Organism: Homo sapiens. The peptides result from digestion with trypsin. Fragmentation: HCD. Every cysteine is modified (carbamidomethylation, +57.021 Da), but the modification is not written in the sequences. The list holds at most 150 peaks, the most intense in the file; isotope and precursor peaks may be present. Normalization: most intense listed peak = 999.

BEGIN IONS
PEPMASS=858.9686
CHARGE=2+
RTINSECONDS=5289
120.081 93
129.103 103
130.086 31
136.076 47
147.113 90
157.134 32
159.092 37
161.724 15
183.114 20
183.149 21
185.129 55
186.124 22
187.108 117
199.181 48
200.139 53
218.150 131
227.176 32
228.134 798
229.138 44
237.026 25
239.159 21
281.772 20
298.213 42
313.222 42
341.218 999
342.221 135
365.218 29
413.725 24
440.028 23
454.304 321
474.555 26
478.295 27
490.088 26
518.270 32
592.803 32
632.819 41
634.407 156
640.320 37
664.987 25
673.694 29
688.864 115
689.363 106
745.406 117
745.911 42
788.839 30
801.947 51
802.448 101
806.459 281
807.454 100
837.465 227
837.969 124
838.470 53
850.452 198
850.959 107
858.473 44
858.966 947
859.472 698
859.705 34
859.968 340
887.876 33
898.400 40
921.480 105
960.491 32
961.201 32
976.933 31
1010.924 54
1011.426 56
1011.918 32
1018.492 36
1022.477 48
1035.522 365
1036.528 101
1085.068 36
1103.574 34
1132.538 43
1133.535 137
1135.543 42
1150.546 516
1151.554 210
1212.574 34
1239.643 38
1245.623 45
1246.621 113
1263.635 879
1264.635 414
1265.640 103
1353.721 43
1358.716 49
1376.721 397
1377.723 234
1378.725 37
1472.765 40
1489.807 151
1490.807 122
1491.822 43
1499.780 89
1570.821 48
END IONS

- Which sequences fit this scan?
  (carb)-AILILDNDGDRLFAK (confident, 99%)

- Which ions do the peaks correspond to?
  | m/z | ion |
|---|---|
| 120.08 | imm. F |
| 129.10 | y1-H2O |
| 130.09 | y1-NH3 |
| 147.11 | y1 |
| 199.18 | int IL-CO |
| 200.14 | a2 |
| 218.15 | y2 |
| 227.18 | int IL |
| 228.13 | b2 |
| 229.14 | b2 iso1 |
| 313.22 | a3 |
| 341.22 | b3 |
| 342.22 | b3 iso1 |
| 365.22 | y3 |
| 454.30 | b4 |
| 518.27 | y9 2+ |
| 634.41 | y5 |
| 688.86 | y12 2+ |
| 689.36 | y12 2+ iso1 |
| 745.41 | y13 2+ |
| 745.91 | y13 2+ iso1 |
| 801.95 | y14 2+ |
| 806.46 | y7 |
| 850.45 | prec-NH3 2+ |
| 850.96 | prec-NH3 2+ iso1 |
| 858.97 | prec 2+ |
| 859.47 | prec 2+ iso1 |
| 859.97 | prec 2+ iso2 |
| 921.48 | y8 |
| 1018.49 | y9-NH3 |
| 1035.52 | y9 |
| 1036.53 | y9 iso1 |
| 1132.54 | y10-H2O |
| 1133.54 | y10-NH3 |
| 1150.55 | y10 |
| 1151.55 | y10 iso1 |
| 1239.64 | b11 |
| 1245.62 | y11-H2O |
| 1246.62 | y11-NH3 |
| 1263.64 | y11 |
| 1264.64 | y11 iso1 |
| 1265.64 | y11 iso2 |
| 1358.72 | y12-H2O |
| 1376.72 | y12 |
| 1377.72 | y12 iso1 |
| 1378.73 | y12 iso2 |
| 1472.77 | y13-NH3 |
| 1489.81 | y13 |
| 1490.81 | y13 iso1 |
| 1491.82 | y13 iso2 |
| 1499.78 | b13 |
| 1570.82 | b14 |

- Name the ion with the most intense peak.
  The m/z 341.218 peak is b3, meaning the first 3 residues (AIL), charge 1+.

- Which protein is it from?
  Coatomer subunit zeta-1 (COPZ1, P61923), residues 15 to 29.